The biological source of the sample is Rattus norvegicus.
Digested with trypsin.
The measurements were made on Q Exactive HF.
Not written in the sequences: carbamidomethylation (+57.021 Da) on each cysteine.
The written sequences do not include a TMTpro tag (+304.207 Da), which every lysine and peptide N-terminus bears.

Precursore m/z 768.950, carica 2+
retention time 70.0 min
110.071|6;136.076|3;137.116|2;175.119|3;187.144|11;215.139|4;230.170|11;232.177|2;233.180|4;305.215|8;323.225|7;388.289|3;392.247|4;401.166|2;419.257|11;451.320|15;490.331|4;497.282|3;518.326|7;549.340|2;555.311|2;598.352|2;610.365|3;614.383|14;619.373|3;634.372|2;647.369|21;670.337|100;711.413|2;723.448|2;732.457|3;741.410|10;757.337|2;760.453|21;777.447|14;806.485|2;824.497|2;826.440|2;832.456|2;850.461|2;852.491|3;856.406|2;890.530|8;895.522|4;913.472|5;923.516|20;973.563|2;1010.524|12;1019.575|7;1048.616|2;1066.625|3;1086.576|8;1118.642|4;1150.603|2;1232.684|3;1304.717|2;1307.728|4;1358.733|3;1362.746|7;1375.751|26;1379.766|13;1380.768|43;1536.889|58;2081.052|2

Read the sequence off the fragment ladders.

Precursor m/z 768.950, charge 2+, neutral mass 1535.885 Da.

y ions, from the C-terminus, starting at water plus a proton (19.018):
y1 451.320: +432.302 = K(+304.21)
y2 614.383: +163.063 = Y
y3 777.447: +163.064 = Y
y4 890.530: +113.083 = L/I
y5 1019.575: +129.045 = E
y6 1118.642: +99.067 = V
Taking the last y ion from MH+ leaves 418.25 = N with the terminal +304.21

b ions read from the N-terminal end; the starting point is a proton (1.007):
b1 419.257: +418.250 = N with the terminal +304.21
b2 518.326: +99.069 = V
b3 647.369: +129.043 = E
b4 760.453: +113.084 = L/I
b5 923.516: +163.063 = Y
b6 1086.576: +163.060 = Y
Difference between MH+ less water and the last b ion: 432.31 = K(+304.21)

The matched peptide is NVELYYK, calculated mass 1535.884 Da. The ladders do not distinguish L from I.

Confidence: 99%
Matched peaks:
| m/z | ion |
|---|---|
| 451.320 | y1 |
| 614.383 | y2 |
| 777.447 | y3 |
| 890.530 | y4 |
| 1019.575 | y5 |
| 1118.642 | y6 |
| 419.257 | b1 |
| 518.326 | b2 |
| 647.369 | b3 |
| 760.453 | b4 |
| 923.516 | b5 |
| 1086.576 | b6 |
| 490.331 | a2 |
| 619.373 | a3 |
| 732.457 | a4 |
| 895.522 | a5 |
| 1536.889 | p |
| 136.076 | Y immonium |
| 305.215 | intact tag |